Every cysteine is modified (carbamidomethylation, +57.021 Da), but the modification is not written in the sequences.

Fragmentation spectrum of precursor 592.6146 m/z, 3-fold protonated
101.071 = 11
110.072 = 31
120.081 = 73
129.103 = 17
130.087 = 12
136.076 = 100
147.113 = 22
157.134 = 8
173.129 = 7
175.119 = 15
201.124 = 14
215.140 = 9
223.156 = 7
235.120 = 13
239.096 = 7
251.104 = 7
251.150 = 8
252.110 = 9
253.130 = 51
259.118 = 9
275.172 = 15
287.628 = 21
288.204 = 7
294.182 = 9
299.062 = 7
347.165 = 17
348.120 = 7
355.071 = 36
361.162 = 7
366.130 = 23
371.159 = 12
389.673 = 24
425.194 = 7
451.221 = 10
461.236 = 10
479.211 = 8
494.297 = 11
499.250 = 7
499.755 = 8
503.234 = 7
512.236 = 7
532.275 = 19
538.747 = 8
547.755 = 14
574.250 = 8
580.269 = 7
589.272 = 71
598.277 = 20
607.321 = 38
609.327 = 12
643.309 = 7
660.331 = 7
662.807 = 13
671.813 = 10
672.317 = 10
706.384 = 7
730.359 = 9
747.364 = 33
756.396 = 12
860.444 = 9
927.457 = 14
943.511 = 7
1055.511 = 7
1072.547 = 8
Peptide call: HNHQGFGAGNFN(deam)SLFK
How sure: firm, 99%
Mods: deamidation on N12
Monoisotopic mass: 1774.8176 Da
Precursor error: +2.5 ppm
Explained intensity: 33%
Protein match: 4-hydroxyphenylpyruvate dioxygenase (HPD, P32754)
Observed mass: 1774.822 Da
Interpreted peaks:
ion	m/z
imm(Q)	101.071
imm(H)	110.072
imm(F)	120.081
y1-H2O	129.103
y1-NH3	130.087
y1	147.113
b2	252.110
b4++	259.118
b5++	287.628
y2	294.182
b6++	361.162
b3-H2O	371.159
b7++	389.673
b8++	425.194
y4	494.297
y9++	499.755
b5	574.250
y5	609.327
y6	756.396
y8	927.457
y10	1055.511

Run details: Sample: Homo sapiens. The digest was prepared with trypsin. The technique used to fragment the peptides was HCD.